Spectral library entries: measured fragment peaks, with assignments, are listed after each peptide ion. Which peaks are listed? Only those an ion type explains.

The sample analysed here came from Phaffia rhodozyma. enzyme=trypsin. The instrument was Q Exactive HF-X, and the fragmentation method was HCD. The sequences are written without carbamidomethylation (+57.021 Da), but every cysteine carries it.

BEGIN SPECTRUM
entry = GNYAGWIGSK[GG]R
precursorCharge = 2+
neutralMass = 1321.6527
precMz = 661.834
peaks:
112.087 <7%> "imm. R-NH3"
129.066 <7%> "internal-AG"
136.076 <73%> "imm. Y"
158.092 <9%> "y1-NH3"
159.092 <9%> "imm. W"
172.072 <40%> "b2"
175.119 <64%> "y1"
244.108 <10%> "internal-GW"
307.140 <11%> "a3"
335.135 <42%> "b3"
446.167 <14%> "b5-NH3"
504.290 <11%> "y3"
561.310 <89%> "y4"
632.246 <8%> "b6-NH3"
674.394 <68%> "y5"
860.471 <32%> "y6"
917.495 <100%> "y7"
988.529 <41%> "y8"
END SPECTRUM
Assignment confidence: 99%

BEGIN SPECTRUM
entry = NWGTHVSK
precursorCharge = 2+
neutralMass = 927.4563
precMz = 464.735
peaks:
110.072 <11%> "imm. H"
129.102 <34%> "y1-H2O"
130.086 <11%> "y1-NH3"
147.113 <20%> "y1"
159.092 <40%> "imm. W"
216.134 <8%> "y2-H2O"
234.145 <22%> "y2"
273.134 <95%> "a2"
283.118 <6%> "b2-H2O"
284.103 <15%> "b2-NH3"
296.135 <37%> "internal-GTH"
301.130 <13%> "b2"
333.213 <11%> "y3"
395.204 <27%> "internal-GTHV"
399.200 <21%> "y7-NH3 2+"
407.714 <8%> "y7 2+"
470.272 <13%> "y4"
571.320 <10%> "y5"
610.330 <11%> "y6-H2O"
628.341 <100%> "y6"
814.420 <10%> "y7"
END SPECTRUM
Assignment confidence: 99%

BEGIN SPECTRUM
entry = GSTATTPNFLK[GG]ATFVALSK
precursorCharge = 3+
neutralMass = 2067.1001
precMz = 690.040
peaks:
120.081 <65%> "imm. F"
129.102 <39%> "y1-H2O"
130.086 <11%> "y1-NH3"
145.061 <16%> "b2"
145.097 <22%> "internal-TA-CO"
147.113 <28%> "y1"
173.092 <18%> "internal-TA"
212.103 <35%> "internal-PN"
228.098 <78%> "b3-H2O"
234.145 <65%> "y2"
246.108 <11%> "b3"
299.135 <24%> "b4-H2O"
347.229 <24%> "y3"
359.171 <31%> "internal-PNF"
418.265 <33%> "y4"
472.256 <18%> "internal-PNFL"
517.334 <24%> "y5"
539.816 <18%> "y9 2+"
664.405 <26%> "y6"
765.452 <46%> "y7"
775.439 <100%> "y13 2+"
825.961 <19%> "y14 2+"
836.487 <92%> "y8"
1078.621 <43%> "y9"
1191.703 <12%> "y10"
1338.770 <12%> "y11"
END SPECTRUM
Assignment confidence: 99%

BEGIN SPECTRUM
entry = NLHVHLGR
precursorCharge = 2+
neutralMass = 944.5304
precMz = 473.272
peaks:
110.071 <100%> "imm. H"
175.119 <30%> "y1"
200.140 <27%> "a2"
347.183 <9%> "b3-H2O"
359.709 <36%> "y6 2+"
365.193 <15%> "b3"
464.264 <7%> "b4"
464.763 <9%> "p-NH3 2+"
465.258 <6%> "y4-NH3"
482.283 <43%> "y4"
581.351 <38%> "y5"
718.411 <29%> "y6"
END SPECTRUM
Assignment confidence: 99%

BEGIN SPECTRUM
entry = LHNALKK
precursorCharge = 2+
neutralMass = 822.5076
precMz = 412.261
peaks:
110.072 <60%> "imm. H"
129.102 <100%> "y1-H2O"
130.086 <51%> "y1-NH3"
147.113 <61%> "y1"
223.156 <30%> "a2"
251.150 <78%> "b2"
257.197 <15%> "y2-H2O"
275.207 <19%> "y2"
299.171 <20%> "internal-NAL"
355.719 <81%> "y6 2+"
365.192 <11%> "b3"
436.230 <27%> "b4"
549.313 <16%> "b5"
573.372 <51%> "y5"
710.426 <14%> "y6"
END SPECTRUM
Assignment confidence: 99%